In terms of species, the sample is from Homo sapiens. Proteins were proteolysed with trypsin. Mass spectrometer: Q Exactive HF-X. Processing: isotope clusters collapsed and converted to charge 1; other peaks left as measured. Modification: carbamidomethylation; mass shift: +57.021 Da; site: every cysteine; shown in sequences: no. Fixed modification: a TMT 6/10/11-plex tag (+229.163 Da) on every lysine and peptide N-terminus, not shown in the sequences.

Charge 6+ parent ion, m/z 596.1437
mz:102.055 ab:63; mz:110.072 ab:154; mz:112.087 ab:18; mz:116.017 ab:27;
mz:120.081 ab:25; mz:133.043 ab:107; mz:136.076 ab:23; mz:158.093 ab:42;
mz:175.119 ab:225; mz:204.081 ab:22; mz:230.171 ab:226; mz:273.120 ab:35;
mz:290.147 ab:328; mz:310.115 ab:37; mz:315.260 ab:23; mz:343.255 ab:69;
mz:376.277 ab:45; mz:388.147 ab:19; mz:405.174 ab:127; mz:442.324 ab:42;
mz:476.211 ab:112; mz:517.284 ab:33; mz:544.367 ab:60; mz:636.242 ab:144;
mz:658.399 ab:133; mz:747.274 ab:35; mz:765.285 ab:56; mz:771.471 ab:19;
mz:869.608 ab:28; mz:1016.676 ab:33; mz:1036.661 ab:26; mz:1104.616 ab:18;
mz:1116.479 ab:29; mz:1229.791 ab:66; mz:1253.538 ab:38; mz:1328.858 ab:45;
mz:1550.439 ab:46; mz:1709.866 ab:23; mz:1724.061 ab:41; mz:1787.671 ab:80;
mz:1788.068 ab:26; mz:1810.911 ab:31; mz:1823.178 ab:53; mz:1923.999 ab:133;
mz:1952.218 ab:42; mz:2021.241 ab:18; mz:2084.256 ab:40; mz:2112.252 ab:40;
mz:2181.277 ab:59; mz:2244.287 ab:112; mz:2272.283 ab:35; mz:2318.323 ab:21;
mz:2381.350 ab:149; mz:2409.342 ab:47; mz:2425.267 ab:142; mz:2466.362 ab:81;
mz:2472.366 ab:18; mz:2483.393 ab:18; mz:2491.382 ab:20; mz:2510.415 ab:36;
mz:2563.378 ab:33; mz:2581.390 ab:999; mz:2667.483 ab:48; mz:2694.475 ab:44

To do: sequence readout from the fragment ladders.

At charge 6+, a precursor m/z of 596.1437 gives a neutral mass of 3570.819 Da.

Stepping through the y ions from the C-terminus, beginning from water plus a proton (19.018):
y1 175.119: +156.101 = R
y2 290.147: +115.028 = D
y3 405.174: +115.027 = D
y4 476.211: +71.037 = A
y5 636.242: +160.031 = C(+57.02)
y6 765.285: +129.043 = E
What is left from the last y ion to MH+: 2806.54 = a gap, not read here

b ions read from the N-terminal end; the starting point is a proton (1.007):
b1 343.255: +342.248 = L/I with the terminal +229.16
b2 442.324: +99.069 = V
b4 658.399: +216.075 = a gap (could be D + T, or E + S, in either order)
b ion 1229.791: +571.392 = a gap, not read here
b ion 1328.858: +99.067 = V
b ion 1823.178: +494.320 = a gap (could be H + K(+229.16), in either order)
b ion 1952.218: +129.040 = E
b ion 2112.252: +160.034 = C(+57.02)
b ion 2272.283: +160.031 = C(+57.02)
b ion 2409.342: +137.059 = H
b ion 2466.362: +57.020 = G
b ion 2581.390: +115.028 = D
b ion 2694.475: +113.085 = L/I

From b 2694.475, y 765.285 and the neutral mass: 113.07 = L/I

So far the sequence reads LV[gap 216.075][gap 571.392]V[gap 494.320]ECCHGDLLECADDR, with masses in place of the unread parts. Mass does not tell L from I, so L stands for either.

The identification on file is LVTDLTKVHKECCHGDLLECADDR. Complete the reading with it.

TD weighs 216.075, for the gap of 216.075.
LTK(tmt) weighs 571.390, for the gap of 571.392.
HK(tmt) weighs 494.317, for the gap of 494.320.
Whole peptide: calculated 3570.820 Da, measured 3570.819.

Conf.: confident
Identified fragments: y_1 = 175.119, y_2 = 290.147, y_3 = 405.174, y_4 = 476.211, y_5 = 636.242, y_6 = 765.285, b_1 = 343.255, b_2 = 442.324, b_4 = 658.399, b_7 = 1229.791, b_8 = 1328.858, b_10 = 1823.178, b_11 = 1952.218, b_12 = 2112.252, b_13 = 2272.283, b_14 = 2409.342, b_15 = 2466.362, b_16 = 2581.390, b_17 = 2694.475, y_1-NH3 = 158.093, y_2-NH3 = 273.120, y_3-NH3 = 388.147, y_5-NH3(2+) = 310.115, y_6-H2O = 747.274, b_16-H2O = 2563.378, a_1 = 315.260, a_12 = 2084.256, a_13 = 2244.287, a_14 = 2381.350, immonium E = 102.055, immonium H = 110.072, immonium R-NH3 = 112.087, immonium C(cam) = 133.043, whole tag = 230.171